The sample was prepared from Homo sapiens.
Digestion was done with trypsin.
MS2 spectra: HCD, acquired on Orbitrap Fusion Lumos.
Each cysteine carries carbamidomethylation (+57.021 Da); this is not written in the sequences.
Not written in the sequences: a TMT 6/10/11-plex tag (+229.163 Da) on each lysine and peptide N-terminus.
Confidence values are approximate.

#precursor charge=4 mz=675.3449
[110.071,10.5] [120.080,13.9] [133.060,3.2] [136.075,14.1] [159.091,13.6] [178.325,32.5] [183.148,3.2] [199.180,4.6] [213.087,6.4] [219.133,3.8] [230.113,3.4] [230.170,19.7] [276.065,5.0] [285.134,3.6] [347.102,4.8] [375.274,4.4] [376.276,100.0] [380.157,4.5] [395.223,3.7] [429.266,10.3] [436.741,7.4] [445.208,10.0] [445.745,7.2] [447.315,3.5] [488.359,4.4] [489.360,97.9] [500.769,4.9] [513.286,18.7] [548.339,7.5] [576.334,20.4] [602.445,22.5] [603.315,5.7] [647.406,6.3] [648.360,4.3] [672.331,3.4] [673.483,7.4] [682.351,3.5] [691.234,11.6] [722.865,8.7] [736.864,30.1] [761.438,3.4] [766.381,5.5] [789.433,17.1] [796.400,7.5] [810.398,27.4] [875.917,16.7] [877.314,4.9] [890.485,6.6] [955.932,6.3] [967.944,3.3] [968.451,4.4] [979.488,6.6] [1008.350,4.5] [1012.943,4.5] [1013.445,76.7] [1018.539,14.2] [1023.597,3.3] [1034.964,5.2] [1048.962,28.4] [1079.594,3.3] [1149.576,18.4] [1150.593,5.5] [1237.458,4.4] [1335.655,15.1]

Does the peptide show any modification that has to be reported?
No, nothing to report.

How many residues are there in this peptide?
Peptide length = 18 residues.

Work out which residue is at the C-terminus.
Residue: lysine (K).

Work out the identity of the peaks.
376.276: y1 +K; 489.360: y2 +I; 602.445: y3 +L; 673.483: y4 +A; 682.351: y9++; 513.286: b3 +GPE; 789.433: b5 +YL; 890.485: b6 +T; 1018.539: b7 +Q; 1149.576: b8 +M; 1335.655: b9 +W; 736.864: b10++ +H; 810.398: b11++ +F; 875.917: b12++ +M; 955.932: b13++ +C; 1013.445: b14++ +D; 1048.962: b15++ +A; 761.438: a5; 230.113: internal TQ; 276.065: internal CD; 285.134: internal HF; 347.102: internal CDA; 110.071: H immonium; 120.080: F immonium; 136.075: Y immonium; 159.091: W immonium; 230.170: intact tag

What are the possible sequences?
1. GPEYLTQMWHFMCDALIK: 98%